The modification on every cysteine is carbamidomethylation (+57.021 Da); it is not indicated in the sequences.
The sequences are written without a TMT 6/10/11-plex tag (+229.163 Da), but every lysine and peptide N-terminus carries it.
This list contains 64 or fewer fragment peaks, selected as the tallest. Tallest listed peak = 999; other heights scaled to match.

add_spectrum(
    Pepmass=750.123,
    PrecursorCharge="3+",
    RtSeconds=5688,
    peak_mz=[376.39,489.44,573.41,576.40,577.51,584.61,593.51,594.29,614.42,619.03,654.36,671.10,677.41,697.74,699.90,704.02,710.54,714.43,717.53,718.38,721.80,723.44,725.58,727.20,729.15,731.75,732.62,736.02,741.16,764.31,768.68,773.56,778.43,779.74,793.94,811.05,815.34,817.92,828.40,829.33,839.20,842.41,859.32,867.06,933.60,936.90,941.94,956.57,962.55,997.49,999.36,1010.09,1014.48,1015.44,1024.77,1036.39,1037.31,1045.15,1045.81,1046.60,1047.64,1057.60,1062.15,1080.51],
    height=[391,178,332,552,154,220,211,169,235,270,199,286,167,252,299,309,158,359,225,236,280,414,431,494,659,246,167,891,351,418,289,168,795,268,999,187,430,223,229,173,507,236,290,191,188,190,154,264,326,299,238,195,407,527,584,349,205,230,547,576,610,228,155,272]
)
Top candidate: EGVVVEVATKPAAYK [0.99]
Mods: only the fixed ones
Chemical formula: C95[13C]12H177N20[15N]3O28
Calculated mass: 2247.3447 Da
Protein: Protein capicua homolog (CIC, Q96RK0)
Residues: 283-297
Residues whose order the peaks leave open: E1-V4, T9-K10, P11-Y14
Matched peaks:
736.02,b10 2+
778.43,y5
376.39,y1
704.02,y9 2+
768.68,y10 2+
619.03,y7 2+
842.41,b6
614.42,b4
817.92,y11 2+
654.36,y8 2+

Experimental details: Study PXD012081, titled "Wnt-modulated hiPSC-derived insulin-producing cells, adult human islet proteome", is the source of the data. Species of origin: Homo sapiens. Experimental condition: run type: fraction series; material: hiPSC-derived pancreatic endocrine cells and adult pancreatic islets (mixed in TMT pool); extract: basic pH reversed-phase peptide fraction. The proteins were cleaved with trypsin. Instrument: Orbitrap Fusion, CID. MS2 resolution: low (0.5 m/z tolerance).